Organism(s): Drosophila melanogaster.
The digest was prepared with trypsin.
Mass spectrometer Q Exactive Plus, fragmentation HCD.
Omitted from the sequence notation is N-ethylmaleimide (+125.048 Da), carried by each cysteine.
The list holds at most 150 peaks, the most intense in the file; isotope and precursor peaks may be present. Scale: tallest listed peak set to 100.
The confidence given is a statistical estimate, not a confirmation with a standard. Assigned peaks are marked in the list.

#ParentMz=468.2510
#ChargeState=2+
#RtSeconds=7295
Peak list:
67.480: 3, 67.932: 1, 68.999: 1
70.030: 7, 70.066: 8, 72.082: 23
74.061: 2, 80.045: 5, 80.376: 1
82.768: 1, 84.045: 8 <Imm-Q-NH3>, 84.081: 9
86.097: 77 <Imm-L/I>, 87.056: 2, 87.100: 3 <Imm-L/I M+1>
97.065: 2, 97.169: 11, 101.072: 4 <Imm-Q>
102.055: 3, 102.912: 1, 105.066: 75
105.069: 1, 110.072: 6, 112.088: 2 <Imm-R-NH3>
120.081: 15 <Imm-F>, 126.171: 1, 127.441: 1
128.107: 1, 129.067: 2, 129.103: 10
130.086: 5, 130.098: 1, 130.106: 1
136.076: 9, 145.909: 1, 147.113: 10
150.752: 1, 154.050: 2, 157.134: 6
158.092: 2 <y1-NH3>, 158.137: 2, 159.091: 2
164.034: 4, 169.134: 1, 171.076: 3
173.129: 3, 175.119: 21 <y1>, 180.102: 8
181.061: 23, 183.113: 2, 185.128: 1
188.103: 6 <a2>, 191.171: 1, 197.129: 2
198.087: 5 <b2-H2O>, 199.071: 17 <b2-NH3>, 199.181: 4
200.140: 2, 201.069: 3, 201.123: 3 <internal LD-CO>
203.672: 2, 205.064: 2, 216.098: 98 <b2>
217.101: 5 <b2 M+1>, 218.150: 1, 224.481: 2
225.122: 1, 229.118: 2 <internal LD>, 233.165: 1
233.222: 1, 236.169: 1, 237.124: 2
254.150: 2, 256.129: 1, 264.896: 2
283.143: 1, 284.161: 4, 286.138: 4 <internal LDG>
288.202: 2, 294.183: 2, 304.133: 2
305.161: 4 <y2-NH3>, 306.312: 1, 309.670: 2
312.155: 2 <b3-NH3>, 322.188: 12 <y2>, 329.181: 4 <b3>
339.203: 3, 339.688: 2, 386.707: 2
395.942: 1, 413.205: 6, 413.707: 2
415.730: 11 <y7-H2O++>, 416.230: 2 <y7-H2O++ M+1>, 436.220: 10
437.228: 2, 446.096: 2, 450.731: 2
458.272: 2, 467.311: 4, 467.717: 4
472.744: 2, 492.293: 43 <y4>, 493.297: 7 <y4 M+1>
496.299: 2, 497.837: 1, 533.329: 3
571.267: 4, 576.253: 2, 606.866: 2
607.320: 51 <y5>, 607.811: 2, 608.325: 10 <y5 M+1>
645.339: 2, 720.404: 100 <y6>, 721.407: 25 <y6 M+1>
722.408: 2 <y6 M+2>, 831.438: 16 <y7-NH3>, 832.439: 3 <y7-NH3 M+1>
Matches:
#1 SQLDGLFR (probable)
Mods: none
Molecular formula: C41H66N12O13
Monoisotopic mass: 934.4872 Da
Precursor mass error: +0.2 ppm